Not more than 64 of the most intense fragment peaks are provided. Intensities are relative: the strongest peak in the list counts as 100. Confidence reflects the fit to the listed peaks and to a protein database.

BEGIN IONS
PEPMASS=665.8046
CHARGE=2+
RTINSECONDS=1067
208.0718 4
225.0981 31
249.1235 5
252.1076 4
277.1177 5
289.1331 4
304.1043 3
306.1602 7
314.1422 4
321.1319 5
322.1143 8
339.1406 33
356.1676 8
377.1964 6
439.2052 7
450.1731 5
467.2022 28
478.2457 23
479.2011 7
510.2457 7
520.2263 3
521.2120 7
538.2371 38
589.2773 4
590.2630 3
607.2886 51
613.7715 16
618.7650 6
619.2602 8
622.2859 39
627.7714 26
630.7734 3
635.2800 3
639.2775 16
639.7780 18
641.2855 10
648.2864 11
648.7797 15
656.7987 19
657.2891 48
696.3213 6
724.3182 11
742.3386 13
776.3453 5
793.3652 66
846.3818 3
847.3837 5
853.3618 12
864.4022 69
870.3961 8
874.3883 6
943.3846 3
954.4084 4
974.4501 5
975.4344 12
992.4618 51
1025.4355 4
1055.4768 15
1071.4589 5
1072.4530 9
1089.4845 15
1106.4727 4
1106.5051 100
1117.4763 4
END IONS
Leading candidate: SHNQAWEAAM[Oxidation]R[Methyl] (prob. 0.85); something unlisted (prob. 0.15)
Formula: C55H83N19O18S
Theoretical neutral mass: 1329.5884 Da
Matched intensity: 75%
Cleavages seen: 7 of 10
Order not fixed by the main ion series: A8-R11
What each peak is: 225.0981: b2; 252.1076: internal HN; 321.1319: b3-H2O; 322.1143: b3-NH3; 339.1406: b3; 439.2052: a4; 450.1731: b4-NH3; 467.2022: b4; 478.2457: y4; 510.2457: a5; 520.2263: b5-H2O; 521.2120: b5-NH3; 538.2371: b5; 589.2773: y5-H2O; 590.2630: y5-NH3; 607.2886: y5; 613.7715: y10-NH3²⁺; 622.2859: y10²⁺; 656.7987: precursor-H2O²⁺; 657.2891: precursor-NH3²⁺; 696.3213: a6; 724.3182: b6; 776.3453: y6-NH3; 793.3652: y6; 847.3837: y7-NH3; 853.3618: b7; 864.4022: y7; 974.4501: y8-H2O; 975.4344: y8-NH3; 992.4618: y8; 1089.4845: y9-NH3; 1106.5051: y9

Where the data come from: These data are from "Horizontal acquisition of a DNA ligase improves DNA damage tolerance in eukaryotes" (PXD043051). Sample source (organism): Adineta vaga. Conditions of this sample: material: whole animal soluble protein extract. Proteins were cut into peptides with trypsin. The instrument in this experiment was timsTOF Pro.